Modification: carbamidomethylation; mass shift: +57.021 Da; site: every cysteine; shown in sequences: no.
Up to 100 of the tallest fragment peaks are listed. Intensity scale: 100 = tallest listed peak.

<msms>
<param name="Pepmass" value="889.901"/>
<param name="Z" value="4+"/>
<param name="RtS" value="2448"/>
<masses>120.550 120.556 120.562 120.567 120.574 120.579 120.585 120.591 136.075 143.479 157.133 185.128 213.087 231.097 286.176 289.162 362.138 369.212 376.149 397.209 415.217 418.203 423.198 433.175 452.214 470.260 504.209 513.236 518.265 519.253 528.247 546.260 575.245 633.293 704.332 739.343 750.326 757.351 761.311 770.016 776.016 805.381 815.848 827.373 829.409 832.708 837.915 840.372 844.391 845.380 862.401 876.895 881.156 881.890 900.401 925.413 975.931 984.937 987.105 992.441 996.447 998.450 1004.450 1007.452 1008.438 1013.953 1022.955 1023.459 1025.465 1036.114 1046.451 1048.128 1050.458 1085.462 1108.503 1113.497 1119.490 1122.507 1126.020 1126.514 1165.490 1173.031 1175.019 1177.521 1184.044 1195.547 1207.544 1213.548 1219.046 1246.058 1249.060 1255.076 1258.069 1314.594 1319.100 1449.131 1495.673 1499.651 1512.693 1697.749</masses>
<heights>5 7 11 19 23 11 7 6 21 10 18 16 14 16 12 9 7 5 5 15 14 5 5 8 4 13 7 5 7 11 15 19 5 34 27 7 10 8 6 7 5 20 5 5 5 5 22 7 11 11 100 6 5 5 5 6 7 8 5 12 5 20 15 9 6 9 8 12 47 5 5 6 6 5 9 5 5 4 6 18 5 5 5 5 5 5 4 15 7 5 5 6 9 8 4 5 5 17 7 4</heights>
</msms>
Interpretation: ALTEMPDYQAADERPNNQPTTSTYGTANTENR
Reliability: 0.99
PTMs: none
Formula: C146H226N44O58S
Explained intensity: 61%
Bond coverage: 18 of 31
Protein match: Condensin complex subunit dpy-26 (dpy-26, G5EGE9)
Position in protein: 1091-1122
Taxon: Caenorhabditis elegans
Order not fixed by the main ion series: A1-L2, P6-A10, A11-D12, E13-Q18, P19-T20, N31-R32
Matched peaks:
y2+ 289.162
y3+ 418.203
y4+ 519.253
y5+ 633.293
y6+ 704.332
y7+ 805.381
y8+ 862.401
y9+ 1025.465
y9++ 513.236
y10+ 1126.514
y11+ 1213.548
y12+ 1314.594
y14+ 1512.693
y20++ 1126.020
y22++ 1219.046
y27+++ 1004.450
y28+++ 1048.128
b2+ 185.128
b3+ 286.176
b4+ 415.217
b5+ 546.260
b18++ 1022.955
y8-H2O+ 844.391
y8-NH3+ 845.380
y9-H2O+ 1007.452
y9-NH3+ 1008.438
y10-H2O+ 1108.503
y14-NH3+ 1495.673
y21-NH3++ 1175.019
y23-NH3++ 1246.058
y26-NH3++ 1449.131
b4-H2O+ 397.209
b5-H2O+ 528.247
b18-H2O++ 1013.953
b20-NH3++ 1113.497
a2+ 157.133
a5+ 518.265
int PD 213.087
int TE 231.097
int TEM 362.138
int PDY 376.149
int PDYQ 504.209
int PDYQA 575.245
imm(Y) 136.075
b18++ M+1 1023.459

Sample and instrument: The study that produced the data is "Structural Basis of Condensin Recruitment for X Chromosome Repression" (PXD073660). The sample was taken from Caenorhabditis elegans. The study asks how the C. elegans dosage compensation condensin IDC is recruited to the X chromosomes and identifies SDC-3 as an adaptor binding the DPY-27 elbow. Purified recombinant condensin IDC subcomplexes and SDC-3 fragments were cross-linked with BS3 and analysed by cross-linking mass spectrometry to support cryo-EM structural modelling. The sample: treatment: BS3 cross-linking; dose: 0.5 mM BS3; extract: in-gel trypsin digest of cross-linked bands. Digestion: trypsin. Source instrument: Orbitrap Ascend.